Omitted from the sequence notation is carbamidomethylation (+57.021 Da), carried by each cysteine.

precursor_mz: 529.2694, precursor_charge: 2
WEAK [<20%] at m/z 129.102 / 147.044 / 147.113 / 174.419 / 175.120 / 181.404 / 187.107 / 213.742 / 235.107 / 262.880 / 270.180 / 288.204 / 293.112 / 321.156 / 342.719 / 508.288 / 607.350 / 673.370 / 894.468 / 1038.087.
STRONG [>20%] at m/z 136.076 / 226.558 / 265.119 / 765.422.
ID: YEGTVGLYR [0.99]
PTMs: none; Theoretical neutral mass: 1056.5240 Da; Matched intensity: 63%; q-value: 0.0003; Protein match: 2-hydroxyacid dehydrogenase (FOMPIDRAFT_1026385, S8DML3); Position in protein: 48-56; Precursor neutral mass: 1056.524 Da; Residues the ladder does not order: G3-T4, G6-Y8
Fragment matches:
136.076 → immonium Y
765.422 → y7
265.119 → a2
175.120 → y1
508.288 → y4
894.468 → y8
607.350 → y5
293.112 → b2
321.156 → y2-NH3
270.180 → int(VGL)

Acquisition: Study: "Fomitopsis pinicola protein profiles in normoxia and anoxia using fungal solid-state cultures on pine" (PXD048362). Origin (species): Fomitopsis pinicola. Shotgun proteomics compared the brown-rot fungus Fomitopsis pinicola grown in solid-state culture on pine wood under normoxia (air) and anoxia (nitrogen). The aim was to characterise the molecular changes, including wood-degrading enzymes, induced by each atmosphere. Peptides were generated by digestion with trypsin. Instrument used: Orbitrap Exploris 480.